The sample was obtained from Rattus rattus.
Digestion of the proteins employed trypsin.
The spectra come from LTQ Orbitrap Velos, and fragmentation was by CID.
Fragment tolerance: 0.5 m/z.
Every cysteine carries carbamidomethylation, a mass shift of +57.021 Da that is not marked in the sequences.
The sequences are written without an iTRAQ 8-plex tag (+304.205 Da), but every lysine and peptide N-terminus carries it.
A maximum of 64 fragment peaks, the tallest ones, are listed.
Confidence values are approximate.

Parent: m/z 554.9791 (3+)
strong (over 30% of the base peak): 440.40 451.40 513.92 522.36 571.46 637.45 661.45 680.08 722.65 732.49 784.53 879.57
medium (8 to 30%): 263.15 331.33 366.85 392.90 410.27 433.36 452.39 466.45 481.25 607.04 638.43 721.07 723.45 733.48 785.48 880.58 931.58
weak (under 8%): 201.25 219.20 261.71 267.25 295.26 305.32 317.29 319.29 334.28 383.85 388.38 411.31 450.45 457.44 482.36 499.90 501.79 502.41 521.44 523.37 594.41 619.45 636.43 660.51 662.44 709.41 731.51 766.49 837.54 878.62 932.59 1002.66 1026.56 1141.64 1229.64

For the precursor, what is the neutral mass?
Mass (neutral) 1661.915 Da, computed as (m/z − 1.00728) × 3.

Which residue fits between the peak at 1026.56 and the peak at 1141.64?
Spacing 115.08 -> aspartate (D), residue mass 115.03.

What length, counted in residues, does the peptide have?
9 residues long.

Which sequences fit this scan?
QDIAFFDAK
Estimated confidence: almost certain

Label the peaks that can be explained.
y1 at 451.40; y2 at 522.36; y2^2+ at 261.71; y3 at 637.45; y3^2+ at 319.29; y4 at 784.53; y4^2+ at 392.90; y5 at 931.58; y5^2+ at 466.45; y6 at 1002.66; y6^2+ at 501.79; b1 at 433.36; b3 at 661.45; b3^2+ at 331.33; b4 at 732.49; b4^2+ at 366.85; b5 at 879.57; b5^2+ at 440.40; b6 at 1026.56; b6^2+ at 513.92; b7 at 1141.64; b7^2+ at 571.46; y3-18 at 619.45; y4-18 at 766.49; y4-18^2+ at 383.85; y5-18^2+ at 457.44; b8^2+ or y8-18^2+ at 607.04; y1 iso1 at 452.39; y2 iso1 at 523.37; y3 iso1 at 638.43; b3 iso1 at 662.44; b4 iso1 at 733.48; y4 iso1 at 785.48; b5 iso1 at 880.58; y5 iso1 at 932.59

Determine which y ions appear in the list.
y1, y2, y3, y4, y5 and y6.

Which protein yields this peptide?
Mitochondrial potassium channel ATP-binding subunit (Abcb8, Q5RKI8, Rattus norvegicus), residues 220 to 228.

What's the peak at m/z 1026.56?
The ion observed at m/z 1026.56 is b6. It represents the first 6 residues (QDIAFF), charge 1+.

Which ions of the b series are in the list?
b1, b3, b4, b5, b6 and b7.